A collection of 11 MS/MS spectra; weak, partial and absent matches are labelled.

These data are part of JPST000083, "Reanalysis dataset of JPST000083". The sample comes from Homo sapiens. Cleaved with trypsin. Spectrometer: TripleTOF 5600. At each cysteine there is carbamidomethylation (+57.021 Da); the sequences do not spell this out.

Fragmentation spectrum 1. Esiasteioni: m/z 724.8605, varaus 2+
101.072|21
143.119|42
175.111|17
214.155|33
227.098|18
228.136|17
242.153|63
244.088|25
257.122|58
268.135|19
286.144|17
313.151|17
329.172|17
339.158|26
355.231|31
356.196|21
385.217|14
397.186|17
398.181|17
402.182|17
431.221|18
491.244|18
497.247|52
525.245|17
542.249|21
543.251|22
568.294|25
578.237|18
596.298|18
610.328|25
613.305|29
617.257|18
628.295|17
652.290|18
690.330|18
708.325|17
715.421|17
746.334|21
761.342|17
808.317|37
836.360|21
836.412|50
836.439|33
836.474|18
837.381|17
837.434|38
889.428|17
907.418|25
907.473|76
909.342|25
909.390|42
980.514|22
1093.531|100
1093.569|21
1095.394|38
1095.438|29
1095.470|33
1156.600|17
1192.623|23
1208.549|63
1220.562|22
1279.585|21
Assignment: AGQVWAPEGSTAFK
Confidence: probable
Also possible: none
Modified residues: none
Taxon: Homo sapiens
Observed mass: 1447.706 Da
Fragment annotation: 610.328 y6, 836.412 y8, 1093.531 y10, 1192.623 y11, 257.122 b3, 356.196 b4, 613.305 b6, 889.428 y9-18, 525.245 b5-17, 101.072 a2

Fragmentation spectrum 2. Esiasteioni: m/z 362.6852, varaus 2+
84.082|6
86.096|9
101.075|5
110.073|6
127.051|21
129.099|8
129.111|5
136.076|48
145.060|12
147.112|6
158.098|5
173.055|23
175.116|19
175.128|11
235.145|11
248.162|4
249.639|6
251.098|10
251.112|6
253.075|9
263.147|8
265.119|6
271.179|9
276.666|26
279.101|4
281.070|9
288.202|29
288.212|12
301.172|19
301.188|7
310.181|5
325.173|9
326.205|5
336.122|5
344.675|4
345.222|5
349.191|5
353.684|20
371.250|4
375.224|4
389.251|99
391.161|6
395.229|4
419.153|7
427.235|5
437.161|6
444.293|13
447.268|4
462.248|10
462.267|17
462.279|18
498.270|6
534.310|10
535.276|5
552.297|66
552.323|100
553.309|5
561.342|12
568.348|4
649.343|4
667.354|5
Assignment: GDYGGKK
Confidence: favoured
Also possible: none
Observed mass: 723.356 Da
Fragment annotation: 147.112 y1, 389.251 y4, 552.323 y5, 667.354 y6, 173.055 b2, 336.122 b3, 649.343 y6-18, 325.173 y6-18^2, 145.060 a2, 353.684 parent-18^2, 84.082 immonium K-17, 136.076 immonium Y

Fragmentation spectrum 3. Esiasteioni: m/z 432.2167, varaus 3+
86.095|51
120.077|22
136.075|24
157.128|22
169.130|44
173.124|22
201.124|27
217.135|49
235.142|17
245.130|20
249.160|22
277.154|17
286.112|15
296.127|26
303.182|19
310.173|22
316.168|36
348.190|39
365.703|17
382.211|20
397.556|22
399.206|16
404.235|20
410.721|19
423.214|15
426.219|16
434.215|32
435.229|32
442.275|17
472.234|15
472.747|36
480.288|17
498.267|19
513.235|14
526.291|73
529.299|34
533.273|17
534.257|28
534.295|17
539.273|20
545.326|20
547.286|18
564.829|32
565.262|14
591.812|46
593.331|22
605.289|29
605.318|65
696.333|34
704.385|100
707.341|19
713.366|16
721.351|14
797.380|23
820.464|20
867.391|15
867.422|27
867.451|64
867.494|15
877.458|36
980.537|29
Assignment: GNNIVTYEWAK
Confidence: probable
Also possible: none
Modified residues: none
Taxon: Homo sapiens
Observed mass: 1293.628 Da
Fragment annotation: 404.235 y3, 533.273 y4, 696.333 y5, 797.380 y6, 286.112 b3, 399.206 b4, 498.267 b5, 201.124 y2-17, 426.219 parent-18^3, 86.095 immonium L/I, 136.075 immonium Y

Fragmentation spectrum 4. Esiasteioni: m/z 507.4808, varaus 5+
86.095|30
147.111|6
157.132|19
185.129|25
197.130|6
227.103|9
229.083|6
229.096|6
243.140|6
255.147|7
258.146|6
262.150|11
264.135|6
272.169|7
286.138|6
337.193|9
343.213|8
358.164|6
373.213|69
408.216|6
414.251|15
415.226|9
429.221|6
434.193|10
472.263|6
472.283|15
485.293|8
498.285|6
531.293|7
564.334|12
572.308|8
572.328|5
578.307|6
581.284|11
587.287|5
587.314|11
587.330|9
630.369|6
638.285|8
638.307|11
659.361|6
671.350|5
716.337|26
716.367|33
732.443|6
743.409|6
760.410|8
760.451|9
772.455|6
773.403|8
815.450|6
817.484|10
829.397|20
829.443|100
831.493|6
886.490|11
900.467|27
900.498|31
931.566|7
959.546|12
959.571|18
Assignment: AAPRPAPVAQPPAAAPPSAVGSSAAAPR
Confidence: probable
Also possible: none
Modified residues: none
Observed mass: 2532.368 Da
Fragment annotation: 272.169 y2, 343.213 y3, 414.251 y4, 485.293 y5, 243.140 y5^2, 572.308 y6, 659.361 y7, 716.367 y8, 815.450 y9, 408.216 y9^2, 886.490 y10, 564.334 b6, 760.451 b8, 831.493 b9, 959.546 b10, 255.147 y2-17, 743.409 b8-17, 900.498 b20-18^2, 258.146 int. SAV

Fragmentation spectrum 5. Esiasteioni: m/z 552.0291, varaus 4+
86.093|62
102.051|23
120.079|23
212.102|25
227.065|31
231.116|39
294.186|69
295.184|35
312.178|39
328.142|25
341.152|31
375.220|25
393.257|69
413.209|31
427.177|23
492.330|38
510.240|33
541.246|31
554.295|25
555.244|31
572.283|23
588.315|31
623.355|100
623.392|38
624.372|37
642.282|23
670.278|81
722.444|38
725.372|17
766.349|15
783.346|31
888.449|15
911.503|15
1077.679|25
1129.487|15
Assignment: NPEEAELEDTLNQVMVVFK
Confidence: probable
Also possible: none
Modified residues: none
Taxon: Homo sapiens
Observed mass: 2204.087 Da
Fragment annotation: 294.186 y2, 393.257 y3, 623.355 y5, 312.178 y5^2, 212.102 b2, 341.152 b3, 670.278 b6, 783.346 b7, 120.079 immonium F

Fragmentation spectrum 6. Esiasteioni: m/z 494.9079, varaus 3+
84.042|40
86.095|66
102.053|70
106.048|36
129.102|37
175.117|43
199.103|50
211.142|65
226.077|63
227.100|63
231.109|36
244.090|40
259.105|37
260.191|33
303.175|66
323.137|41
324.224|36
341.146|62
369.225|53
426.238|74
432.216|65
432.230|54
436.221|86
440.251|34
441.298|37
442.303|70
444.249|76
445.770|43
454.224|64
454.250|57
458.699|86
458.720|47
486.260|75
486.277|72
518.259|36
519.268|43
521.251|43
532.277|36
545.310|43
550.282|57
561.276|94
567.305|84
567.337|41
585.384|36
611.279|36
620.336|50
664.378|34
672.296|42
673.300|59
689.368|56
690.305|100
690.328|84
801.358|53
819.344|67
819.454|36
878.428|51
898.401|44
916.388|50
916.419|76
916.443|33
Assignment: ENPLLPEEEEQR
Confidence: secure
Also possible: none
Modified residues: none
Taxon: Homo sapiens
Observed mass: 1481.702 Da
Fragment annotation: 175.117 y1, 303.175 y2, 432.216 y3, 690.305 y5, 819.344 y6, 916.388 y7, 458.699 y7^2, 244.090 b2, 341.146 b3, 454.224 b4, 567.305 b5, 672.296 y5-18, 898.401 y7-18, 226.077 b2-18, 323.137 b3-18, 436.221 b4-18, 550.282 b5-17, 102.053 a1, 324.224 int. PLL, 86.095 immonium L/I

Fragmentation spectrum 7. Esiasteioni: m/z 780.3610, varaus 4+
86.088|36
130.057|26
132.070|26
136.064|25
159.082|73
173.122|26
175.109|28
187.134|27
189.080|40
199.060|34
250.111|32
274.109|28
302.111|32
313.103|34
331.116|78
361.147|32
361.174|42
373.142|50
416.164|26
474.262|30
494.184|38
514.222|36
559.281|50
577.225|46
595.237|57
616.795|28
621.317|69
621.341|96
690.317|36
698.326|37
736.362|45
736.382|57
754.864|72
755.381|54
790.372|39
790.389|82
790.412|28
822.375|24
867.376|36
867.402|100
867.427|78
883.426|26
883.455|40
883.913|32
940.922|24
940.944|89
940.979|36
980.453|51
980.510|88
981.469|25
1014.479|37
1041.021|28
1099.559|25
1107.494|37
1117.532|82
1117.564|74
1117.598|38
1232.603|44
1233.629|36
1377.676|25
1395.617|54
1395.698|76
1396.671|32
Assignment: DTNYTLNTDSLDWALYDHLMDFLADR
Confidence: secure
Also possible: none
Modified residues: none
Taxon: Homo sapiens
Observed mass: 3117.415 Da
Fragment annotation: 474.262 y4, 621.341 y5, 736.362 y6, 867.402 y7, 1117.532 y9, 559.281 y9^2, 616.795 y10^2, 1395.617 y11, 698.326 y11^2, 754.864 y12^2, 790.389 y13^2, 883.426 y14^2, 940.944 y15^2, 494.184 b4, 595.237 b5, 822.375 b7, 577.225 b5-18, 690.317 b6-18

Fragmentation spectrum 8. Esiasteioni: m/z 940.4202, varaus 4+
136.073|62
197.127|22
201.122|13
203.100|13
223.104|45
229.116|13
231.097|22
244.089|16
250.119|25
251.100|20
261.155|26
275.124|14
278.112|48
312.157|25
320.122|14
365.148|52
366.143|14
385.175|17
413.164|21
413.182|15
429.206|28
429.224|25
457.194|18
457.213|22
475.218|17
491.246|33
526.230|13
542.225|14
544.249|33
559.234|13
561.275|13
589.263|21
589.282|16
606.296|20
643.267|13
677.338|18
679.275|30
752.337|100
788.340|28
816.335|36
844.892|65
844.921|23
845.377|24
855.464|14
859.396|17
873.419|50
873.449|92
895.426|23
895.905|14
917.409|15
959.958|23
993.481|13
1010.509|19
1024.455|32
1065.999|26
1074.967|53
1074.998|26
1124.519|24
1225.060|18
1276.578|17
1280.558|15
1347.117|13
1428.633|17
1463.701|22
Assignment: [-17.0265]-QISYNYSDLDQSNVTEETPEGEEHHPVADTENK
Confidence: probable
Also possible: none
Modified residues: cyclisation to pyroglutamate on the N-terminus
Taxon: Homo sapiens
Observed mass: 3757.652 Da
Fragment annotation: 261.155 y2, 491.246 y4, 873.419 y8, 1010.509 y9, 1276.578 y11, 844.892 y15^2, 1024.455 y18^2, 1074.967 y19^2, 1124.519 y20^2, 1225.060 y22^2, 312.157 b3, 475.218 b4, 589.263 b5, 752.337 b6, 993.481 y9-17, 1280.558 y23-17^2, 457.213 b4-18, 197.127 a2, 365.148 int. SYN, 385.175 int. TPEG, 457.194 int. EETP, 679.275 int. PEGEEH, 136.073 immonium Y

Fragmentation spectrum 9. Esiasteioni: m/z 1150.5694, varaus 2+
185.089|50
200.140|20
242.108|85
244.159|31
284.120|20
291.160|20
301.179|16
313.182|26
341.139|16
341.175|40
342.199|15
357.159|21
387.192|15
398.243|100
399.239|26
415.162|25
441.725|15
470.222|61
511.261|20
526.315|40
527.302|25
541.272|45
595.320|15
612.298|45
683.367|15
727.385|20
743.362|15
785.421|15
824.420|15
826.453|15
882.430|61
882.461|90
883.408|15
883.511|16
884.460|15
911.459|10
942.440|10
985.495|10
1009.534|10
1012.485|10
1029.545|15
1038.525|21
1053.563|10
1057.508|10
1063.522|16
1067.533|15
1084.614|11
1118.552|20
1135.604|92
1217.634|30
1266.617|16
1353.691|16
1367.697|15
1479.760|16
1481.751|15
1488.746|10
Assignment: SDIGPARDANDPVDDRHAPPGK
Confidence: uncertain
Also possible: ESKPRGNLTYHQYMPPEPR - outside chance
The evidence is split between these peptides.
Observed mass: 2299.124 Da
Fragment annotation (top candidate): 398.243 y4, 1488.746 y14, 470.222 b5, 541.272 b6

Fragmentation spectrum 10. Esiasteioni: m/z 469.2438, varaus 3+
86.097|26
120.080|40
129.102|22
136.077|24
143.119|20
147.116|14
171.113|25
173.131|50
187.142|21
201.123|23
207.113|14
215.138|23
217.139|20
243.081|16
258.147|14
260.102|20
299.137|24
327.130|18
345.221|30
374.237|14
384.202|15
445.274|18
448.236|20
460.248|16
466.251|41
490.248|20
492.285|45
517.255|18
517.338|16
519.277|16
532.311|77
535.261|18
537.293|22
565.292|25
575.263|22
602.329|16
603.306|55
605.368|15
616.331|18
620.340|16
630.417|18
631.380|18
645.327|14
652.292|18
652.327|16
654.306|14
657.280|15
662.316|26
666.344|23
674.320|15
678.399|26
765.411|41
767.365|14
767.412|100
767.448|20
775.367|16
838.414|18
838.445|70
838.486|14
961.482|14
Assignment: SLPFSENVSAVQK
Confidence: secure
Also possible: none
Modified residues: none
Taxon: Homo sapiens
Observed mass: 1404.710 Da
Fragment annotation: 374.237 y3, 445.274 y4, 532.311 y5, 631.380 y6, 961.482 y9, 603.306 y11^2, 201.123 b2, 775.367 b7, 129.102 y1-18, 258.147 y2-17, 173.131 a2, 86.097 immonium L/I, 120.080 immonium F

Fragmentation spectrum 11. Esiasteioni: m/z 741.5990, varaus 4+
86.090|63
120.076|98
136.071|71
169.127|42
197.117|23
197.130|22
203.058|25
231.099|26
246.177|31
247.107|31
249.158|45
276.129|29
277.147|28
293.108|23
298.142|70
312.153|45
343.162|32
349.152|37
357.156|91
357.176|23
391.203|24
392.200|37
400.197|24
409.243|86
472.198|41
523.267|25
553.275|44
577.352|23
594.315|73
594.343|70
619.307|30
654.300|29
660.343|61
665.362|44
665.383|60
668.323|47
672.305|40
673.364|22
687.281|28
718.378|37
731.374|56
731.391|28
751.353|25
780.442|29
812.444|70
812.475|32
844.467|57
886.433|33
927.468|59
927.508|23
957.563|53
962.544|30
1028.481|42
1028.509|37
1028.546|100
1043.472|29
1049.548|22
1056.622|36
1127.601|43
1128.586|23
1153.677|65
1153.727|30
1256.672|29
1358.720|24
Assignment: DSLPVCPVDASGCFTTEVTDFAGQYVK
Confidence: probable
Also possible: none
Modified residues: only the fixed ones
Taxon: Homo sapiens
Observed mass: 2962.367 Da
Fragment annotation: 246.177 y2, 409.243 y3, 594.315 y5, 665.362 y6, 812.444 y7, 927.468 y8, 1028.509 y9, 672.305 b6, 298.142 b3-18, 654.300 b6-18, 751.353 b7-18, 312.153 int. PVD, 349.152 int. GQY